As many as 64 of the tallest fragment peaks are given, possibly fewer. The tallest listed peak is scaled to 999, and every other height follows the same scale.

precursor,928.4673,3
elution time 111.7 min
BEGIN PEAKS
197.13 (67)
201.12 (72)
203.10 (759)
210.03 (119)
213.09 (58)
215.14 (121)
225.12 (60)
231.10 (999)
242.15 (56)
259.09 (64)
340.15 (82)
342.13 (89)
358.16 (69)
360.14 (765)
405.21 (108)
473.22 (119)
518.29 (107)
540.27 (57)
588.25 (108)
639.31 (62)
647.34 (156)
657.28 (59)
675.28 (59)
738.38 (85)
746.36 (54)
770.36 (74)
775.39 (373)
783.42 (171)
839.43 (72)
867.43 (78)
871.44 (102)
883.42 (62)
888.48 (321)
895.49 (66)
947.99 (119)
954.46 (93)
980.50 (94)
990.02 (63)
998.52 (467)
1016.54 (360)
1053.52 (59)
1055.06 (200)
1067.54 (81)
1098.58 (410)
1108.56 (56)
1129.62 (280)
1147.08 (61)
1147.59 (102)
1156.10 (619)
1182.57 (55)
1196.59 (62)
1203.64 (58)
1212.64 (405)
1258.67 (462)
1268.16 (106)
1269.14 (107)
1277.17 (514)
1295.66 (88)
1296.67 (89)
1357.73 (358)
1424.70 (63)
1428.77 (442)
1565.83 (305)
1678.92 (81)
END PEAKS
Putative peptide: TEELDSITSELHAVEIQIQELTER, 0.99
Modified residues: none
Formula: C118H195N31O46
Calculated monoisotopic mass: 2782.3872 Da
Error: -2.6 ppm
Matched intensity: 86%
Backbone bonds with an ion: 19 of 23
Protein: ATP-dependent DNA helicase Q1 (RECQL, P46063)
Position in protein: 8-31
Protein's organism: Homo sapiens
Neutral mass: 2782.380 Da
Assignments:
b2 231.10
b3 360.14
a2 203.10
y20^2 1156.10
y22^2 1277.17
y17^2 998.52
y10 1258.67
y12 1428.77
y19^2 1098.58
y21^2 1212.64
y6 775.39
y8 1016.54
y11 1357.73
y7 888.48
y13 1565.83
y9 1129.62
y18^2 1055.06
y13^2 783.42
y5 647.34
int IT 215.14
b4 473.22
y16^2 947.99
b5 588.25
y3 405.21
y4 518.29
y22-H2O^2 1268.16
y20-NH3^2 1147.59
b3-H2O 342.13
int ELD-H2O 340.15
y14 1678.92
b7-H2O 770.36
int SI 201.12
int ELD 358.16
int IT-H2O 197.13
int EE 259.09
y20-H2O^2 1147.08
b6 675.28
b6-H2O 657.28
y21-H2O^2 1203.64
b2-H2O 213.09
int IQ 242.15

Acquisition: Source species: Homo sapiens. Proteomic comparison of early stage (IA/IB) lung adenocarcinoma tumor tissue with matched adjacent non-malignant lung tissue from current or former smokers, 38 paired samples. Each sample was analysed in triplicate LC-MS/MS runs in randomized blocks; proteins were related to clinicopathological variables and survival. Conditions of this sample: material: lung tissue; clinical group: lung adenocarcinoma tumor; method: nanoLC-MS/MS, Q Exactive Plus, data-dependent, label-free. Note that fragmentation was by HCD.